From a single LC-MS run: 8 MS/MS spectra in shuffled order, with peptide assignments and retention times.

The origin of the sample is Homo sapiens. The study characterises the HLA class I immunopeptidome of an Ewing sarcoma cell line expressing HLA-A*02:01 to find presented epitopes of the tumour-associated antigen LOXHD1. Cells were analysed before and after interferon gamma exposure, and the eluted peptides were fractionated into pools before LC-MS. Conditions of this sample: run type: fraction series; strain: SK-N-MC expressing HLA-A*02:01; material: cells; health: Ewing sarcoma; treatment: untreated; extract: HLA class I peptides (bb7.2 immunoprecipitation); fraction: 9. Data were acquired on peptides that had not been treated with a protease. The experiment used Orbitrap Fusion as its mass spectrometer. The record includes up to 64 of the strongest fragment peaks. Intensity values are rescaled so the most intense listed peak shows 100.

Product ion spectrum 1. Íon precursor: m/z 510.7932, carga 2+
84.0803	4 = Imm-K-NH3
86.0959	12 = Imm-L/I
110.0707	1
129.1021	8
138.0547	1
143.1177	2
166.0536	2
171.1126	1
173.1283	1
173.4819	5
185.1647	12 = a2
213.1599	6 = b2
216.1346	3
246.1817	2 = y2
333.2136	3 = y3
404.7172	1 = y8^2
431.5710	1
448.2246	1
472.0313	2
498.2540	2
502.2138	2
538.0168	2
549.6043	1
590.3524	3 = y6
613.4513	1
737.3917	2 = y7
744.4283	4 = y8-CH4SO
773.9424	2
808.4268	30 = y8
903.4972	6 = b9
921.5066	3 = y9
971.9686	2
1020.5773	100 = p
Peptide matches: {"VIAM[Oxidation]SGISKV": "high, 99%"}
Recorded at 37.7 min

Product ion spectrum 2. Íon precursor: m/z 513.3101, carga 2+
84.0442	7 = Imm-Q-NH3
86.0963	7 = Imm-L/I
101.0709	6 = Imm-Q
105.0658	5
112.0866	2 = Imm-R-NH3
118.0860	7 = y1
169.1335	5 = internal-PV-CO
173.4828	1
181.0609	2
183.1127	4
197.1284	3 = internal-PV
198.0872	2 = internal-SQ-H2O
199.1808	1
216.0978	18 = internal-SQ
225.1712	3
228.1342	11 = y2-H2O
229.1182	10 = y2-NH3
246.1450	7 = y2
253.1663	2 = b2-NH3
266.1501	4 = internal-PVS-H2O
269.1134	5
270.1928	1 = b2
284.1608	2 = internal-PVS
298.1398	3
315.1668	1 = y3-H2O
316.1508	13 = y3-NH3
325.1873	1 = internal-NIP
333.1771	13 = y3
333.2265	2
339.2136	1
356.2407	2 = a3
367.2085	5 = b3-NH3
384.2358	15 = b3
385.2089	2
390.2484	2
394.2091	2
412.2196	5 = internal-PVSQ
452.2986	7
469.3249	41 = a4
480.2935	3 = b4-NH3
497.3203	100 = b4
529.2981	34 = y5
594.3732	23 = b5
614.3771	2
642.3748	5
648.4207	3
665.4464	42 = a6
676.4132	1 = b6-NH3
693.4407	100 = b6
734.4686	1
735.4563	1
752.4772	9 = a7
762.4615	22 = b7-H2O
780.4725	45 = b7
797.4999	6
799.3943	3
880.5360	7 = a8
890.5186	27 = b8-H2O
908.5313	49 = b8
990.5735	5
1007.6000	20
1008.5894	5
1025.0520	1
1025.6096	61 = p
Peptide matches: {"RLNIPVSQV": "high, 99%"}
Recorded at 57.8 min

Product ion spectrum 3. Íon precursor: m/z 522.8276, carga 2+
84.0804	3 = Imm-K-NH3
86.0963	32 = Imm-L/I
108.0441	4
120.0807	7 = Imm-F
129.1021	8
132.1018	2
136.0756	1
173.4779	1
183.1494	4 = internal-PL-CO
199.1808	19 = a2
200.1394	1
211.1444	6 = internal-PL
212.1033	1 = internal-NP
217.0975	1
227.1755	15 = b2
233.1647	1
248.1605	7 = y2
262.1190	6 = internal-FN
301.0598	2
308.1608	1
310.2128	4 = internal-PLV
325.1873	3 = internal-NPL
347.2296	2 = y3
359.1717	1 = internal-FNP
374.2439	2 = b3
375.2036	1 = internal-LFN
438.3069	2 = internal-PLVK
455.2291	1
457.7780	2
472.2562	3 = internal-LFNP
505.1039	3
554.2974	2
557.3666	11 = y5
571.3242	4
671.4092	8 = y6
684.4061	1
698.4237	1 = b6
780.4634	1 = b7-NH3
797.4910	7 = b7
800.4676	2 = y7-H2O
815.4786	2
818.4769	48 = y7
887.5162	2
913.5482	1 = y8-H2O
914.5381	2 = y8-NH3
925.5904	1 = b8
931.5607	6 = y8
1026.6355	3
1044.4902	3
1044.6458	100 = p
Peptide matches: {"LLFNPLVKT": "high, 99%"}
Recorded at 78.2 min

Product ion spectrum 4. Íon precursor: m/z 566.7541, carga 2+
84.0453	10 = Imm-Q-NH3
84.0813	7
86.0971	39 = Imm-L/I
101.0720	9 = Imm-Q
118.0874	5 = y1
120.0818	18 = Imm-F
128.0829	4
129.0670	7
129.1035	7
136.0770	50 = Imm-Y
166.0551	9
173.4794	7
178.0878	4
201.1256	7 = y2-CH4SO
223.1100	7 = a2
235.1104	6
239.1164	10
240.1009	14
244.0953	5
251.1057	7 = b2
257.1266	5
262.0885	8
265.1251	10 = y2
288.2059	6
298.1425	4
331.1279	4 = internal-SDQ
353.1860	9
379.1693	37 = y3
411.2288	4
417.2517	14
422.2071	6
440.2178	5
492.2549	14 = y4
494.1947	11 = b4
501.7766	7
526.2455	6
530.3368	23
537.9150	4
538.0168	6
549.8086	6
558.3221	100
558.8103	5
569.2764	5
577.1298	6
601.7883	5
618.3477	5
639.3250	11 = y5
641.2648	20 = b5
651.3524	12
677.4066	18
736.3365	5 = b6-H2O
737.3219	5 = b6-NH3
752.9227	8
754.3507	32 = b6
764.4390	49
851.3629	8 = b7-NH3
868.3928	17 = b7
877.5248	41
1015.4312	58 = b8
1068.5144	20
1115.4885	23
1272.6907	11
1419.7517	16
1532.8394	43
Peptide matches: {"YSDQFLNM[Oxidation]V": "high, 99%"}
Recorded at 75.5 min

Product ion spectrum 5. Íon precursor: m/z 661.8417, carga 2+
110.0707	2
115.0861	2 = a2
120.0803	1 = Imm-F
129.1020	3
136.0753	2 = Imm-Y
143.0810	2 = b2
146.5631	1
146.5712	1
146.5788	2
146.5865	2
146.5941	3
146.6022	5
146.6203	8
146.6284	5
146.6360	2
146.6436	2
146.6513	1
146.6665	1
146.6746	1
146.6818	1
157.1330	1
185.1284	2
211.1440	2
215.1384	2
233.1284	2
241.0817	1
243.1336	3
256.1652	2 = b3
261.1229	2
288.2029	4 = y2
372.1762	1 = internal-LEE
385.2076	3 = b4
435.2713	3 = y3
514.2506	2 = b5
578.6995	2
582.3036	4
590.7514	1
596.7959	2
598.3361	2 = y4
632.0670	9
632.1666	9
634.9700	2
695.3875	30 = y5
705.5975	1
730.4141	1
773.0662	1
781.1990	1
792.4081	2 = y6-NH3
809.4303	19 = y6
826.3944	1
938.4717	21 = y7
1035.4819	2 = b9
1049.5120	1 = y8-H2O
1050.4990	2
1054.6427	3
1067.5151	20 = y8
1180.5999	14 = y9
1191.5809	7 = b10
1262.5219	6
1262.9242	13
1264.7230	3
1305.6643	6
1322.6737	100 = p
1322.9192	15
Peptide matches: {"AALEENPYFRL": "high, 99%"}
Recorded at 77.5 min

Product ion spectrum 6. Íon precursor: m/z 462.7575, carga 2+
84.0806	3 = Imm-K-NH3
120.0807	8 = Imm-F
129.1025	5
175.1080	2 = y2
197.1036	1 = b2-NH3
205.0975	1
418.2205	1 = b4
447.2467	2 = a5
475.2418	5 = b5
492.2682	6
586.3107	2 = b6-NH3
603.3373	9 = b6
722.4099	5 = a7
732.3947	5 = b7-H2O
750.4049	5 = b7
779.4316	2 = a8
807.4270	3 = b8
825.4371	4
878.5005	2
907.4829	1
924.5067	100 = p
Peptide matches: {"RGFGGKFGV": "high, 99%"}
Recorded at 45.3 min

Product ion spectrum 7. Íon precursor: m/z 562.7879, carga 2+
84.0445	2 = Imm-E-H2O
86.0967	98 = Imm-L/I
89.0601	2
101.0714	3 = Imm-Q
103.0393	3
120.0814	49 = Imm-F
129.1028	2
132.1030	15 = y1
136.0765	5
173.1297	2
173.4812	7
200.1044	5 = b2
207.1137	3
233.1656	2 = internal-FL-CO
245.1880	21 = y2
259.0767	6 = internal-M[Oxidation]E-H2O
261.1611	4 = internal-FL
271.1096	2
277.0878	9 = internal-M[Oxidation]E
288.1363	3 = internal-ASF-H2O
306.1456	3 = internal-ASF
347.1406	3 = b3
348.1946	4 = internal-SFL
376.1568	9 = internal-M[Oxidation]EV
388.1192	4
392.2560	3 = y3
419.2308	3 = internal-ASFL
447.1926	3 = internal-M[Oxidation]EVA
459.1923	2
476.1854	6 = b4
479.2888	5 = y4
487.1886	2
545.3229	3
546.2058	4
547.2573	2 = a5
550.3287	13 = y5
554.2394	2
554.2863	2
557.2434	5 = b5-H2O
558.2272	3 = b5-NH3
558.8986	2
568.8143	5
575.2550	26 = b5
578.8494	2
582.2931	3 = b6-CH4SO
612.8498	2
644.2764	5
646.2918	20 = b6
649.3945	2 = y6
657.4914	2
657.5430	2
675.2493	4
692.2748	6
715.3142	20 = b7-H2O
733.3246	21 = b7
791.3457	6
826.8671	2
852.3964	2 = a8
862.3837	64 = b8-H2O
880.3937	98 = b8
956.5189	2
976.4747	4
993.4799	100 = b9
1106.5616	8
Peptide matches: {"AQM[Oxidation]EVASFLL": "high, 99%"}
Recorded at 93.5 min

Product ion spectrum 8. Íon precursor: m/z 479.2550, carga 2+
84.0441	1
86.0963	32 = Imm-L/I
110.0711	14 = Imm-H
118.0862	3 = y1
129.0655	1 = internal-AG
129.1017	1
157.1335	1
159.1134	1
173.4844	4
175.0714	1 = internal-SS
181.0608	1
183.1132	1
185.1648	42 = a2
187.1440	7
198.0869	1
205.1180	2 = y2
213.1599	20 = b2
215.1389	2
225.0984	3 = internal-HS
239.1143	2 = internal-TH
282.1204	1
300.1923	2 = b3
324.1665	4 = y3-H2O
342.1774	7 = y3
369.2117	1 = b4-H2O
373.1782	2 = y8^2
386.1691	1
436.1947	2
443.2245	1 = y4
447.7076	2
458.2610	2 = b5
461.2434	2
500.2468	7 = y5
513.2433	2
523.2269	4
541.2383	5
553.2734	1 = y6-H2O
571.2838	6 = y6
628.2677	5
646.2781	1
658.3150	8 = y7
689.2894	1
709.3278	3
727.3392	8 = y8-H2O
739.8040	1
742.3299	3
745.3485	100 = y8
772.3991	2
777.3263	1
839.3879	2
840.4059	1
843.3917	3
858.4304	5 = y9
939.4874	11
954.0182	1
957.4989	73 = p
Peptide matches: {"VISSAGTHSV": "high, 99%"}
Recorded at 25.7 min